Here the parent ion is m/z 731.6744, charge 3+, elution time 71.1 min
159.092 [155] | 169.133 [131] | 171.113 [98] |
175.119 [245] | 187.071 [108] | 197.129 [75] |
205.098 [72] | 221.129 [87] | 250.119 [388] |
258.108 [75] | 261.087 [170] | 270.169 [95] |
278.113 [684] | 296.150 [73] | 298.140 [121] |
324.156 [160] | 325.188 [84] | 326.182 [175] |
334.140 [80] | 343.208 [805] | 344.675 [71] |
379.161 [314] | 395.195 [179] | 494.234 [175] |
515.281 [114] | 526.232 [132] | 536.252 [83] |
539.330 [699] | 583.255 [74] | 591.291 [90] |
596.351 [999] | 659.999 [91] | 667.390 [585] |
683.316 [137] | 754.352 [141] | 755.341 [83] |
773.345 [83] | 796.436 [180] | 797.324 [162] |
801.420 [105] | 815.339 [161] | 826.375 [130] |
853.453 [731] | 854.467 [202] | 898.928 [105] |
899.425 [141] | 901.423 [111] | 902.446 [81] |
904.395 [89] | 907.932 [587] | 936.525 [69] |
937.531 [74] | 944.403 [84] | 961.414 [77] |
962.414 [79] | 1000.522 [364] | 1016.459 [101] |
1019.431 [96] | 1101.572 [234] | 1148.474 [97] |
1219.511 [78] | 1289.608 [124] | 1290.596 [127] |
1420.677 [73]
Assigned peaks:
* 169.133 = internal-PV-28
* 175.119 = y1
* 187.071 = internal-GE
* 197.129 = internal-PV
* 205.098 = internal-FG
* 250.119 = a2
* 258.108 = internal-GEA
* 261.087 = b2-17
* 270.169 = y5(2+)
* 278.113 = b2
* 298.140 = internal-PEA
* 324.156 = internal-PPE
* 325.188 = internal-AGPV
* 326.182 = y3-17
* 334.140 = internal-FGE
* 343.208 = y3
* 379.161 = b3
* 395.195 = internal-PPEA
* 526.232 = internal-PPEAM
* 539.330 = y5
* 583.255 = internal-PPEAMG
* 596.351 = y6
* 667.390 = y7
* 755.341 = b7-18
* 773.345 = b7
* 796.436 = y8
* 853.453 = y9
* 898.928 = y18-18(2+)
* 899.425 = y18-17(2+)
* 904.395 = b8
* 907.932 = y18(2+)
* 961.414 = b9
* 962.414 = b9 M+1
* 1000.522 = y10
* 1101.572 = y11
* 1420.677 = y14
Best hit: NYTPPEAMGMTFGEAGPVPAR (confidence 99%)
Chemical formula: C96H145N25O30S2; Monoisotopic mass: 2192.0031 Da

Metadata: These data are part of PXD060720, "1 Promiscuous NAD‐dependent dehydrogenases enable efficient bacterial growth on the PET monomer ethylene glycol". The biological source of the sample is Paracoccus denitrificans SD1. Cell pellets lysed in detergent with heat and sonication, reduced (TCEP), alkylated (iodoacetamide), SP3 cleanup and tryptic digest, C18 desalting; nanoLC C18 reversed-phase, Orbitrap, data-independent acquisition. Experimental condition: material: cells. Protein cleavage by trypsin. Data were collected with HCD fragmentation on Orbitrap Exploris 480.